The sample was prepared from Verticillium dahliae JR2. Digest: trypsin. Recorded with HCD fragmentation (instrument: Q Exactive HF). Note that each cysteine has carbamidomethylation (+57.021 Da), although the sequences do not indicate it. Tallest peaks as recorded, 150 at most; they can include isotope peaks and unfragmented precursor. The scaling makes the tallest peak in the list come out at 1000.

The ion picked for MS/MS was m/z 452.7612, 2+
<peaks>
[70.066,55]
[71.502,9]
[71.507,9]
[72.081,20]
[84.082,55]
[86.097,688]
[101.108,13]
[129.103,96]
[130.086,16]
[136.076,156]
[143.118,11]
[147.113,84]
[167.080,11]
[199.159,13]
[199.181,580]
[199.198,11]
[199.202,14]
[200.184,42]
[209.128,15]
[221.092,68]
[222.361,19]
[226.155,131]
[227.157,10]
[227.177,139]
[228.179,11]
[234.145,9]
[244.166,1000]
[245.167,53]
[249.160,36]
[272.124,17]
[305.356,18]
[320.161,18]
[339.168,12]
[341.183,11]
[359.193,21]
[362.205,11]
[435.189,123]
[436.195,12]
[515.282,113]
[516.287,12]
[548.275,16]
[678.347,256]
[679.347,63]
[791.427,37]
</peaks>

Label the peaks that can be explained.
147.113: y1, 244.166: y2, 359.193: y3, 515.282: y5, 678.347: y6, 791.427: y7, 227.177: b2, 129.103: y1-18, 130.086: y1-17, 226.155: y2-18, 341.183: y3-18, 199.181: a2, 221.092: internal YG, 272.124: internal GVD, 320.161: internal YGV, 435.189: internal YGVD, 70.066: Imm-P, 72.081: Imm-V, 84.082: Imm-K-17, 86.097: Imm-L/I, 101.108: Imm-K, 136.076: Imm-Y, 200.184: a2 isotope, 227.157: y2-18 isotope, 228.179: b2 isotope, 245.167: y2 isotope, 436.195: internal YGVD isotope, 516.287: y5 isotope, 679.347: y6 isotope

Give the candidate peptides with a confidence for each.
LLYGVDPK
Est. probability: 99%

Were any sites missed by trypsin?
The peptide contains none.